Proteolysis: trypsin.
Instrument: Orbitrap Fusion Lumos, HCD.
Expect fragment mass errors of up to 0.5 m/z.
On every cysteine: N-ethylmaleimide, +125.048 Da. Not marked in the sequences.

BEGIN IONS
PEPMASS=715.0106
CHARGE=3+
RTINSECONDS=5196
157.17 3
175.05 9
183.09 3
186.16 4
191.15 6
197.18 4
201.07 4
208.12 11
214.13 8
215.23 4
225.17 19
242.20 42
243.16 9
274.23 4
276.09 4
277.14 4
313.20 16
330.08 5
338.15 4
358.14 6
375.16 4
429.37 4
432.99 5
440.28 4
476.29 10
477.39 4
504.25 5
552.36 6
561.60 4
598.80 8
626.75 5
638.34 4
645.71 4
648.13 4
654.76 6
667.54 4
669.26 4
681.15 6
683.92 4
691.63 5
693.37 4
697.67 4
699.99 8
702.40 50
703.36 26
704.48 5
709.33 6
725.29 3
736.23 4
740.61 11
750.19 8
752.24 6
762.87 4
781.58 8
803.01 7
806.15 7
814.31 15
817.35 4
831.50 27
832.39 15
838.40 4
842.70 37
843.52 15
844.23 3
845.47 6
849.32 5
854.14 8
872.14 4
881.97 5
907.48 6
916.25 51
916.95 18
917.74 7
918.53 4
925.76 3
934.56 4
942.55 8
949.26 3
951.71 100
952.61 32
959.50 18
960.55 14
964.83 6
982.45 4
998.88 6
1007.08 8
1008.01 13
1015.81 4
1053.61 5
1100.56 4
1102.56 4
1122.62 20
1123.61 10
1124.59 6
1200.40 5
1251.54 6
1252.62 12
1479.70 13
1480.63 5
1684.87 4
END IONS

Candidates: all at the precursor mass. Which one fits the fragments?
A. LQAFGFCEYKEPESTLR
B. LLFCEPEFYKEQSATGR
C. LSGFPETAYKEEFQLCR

Which one? A, LQAFGFCEYKEPESTLR.

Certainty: confident, 99%
Labelled peaks: 175.05 = y1 | 214.13 = a2 | 225.17 = b2-NH3 | 242.20 = b2 | 313.20 = b3 | 476.29 = y4 | 477.39 = y4 M+1 | 702.40 = y6 | 703.36 = y6 M+1 | 740.61 = y11++ | 814.31 = y12++ or y7-NH3 | 831.50 = y7 | 832.39 = y7 M+1 | 842.70 = y13++ | 916.25 = y14++ | 942.55 = y8-NH3 or y15-H2O++ | 951.71 = y15++ | 959.50 = y8 | 1122.62 = y9 | 1123.61 = y9 M+1 | 1251.54 = y10 | 1479.70 = y11 | 1480.63 = y11 M+1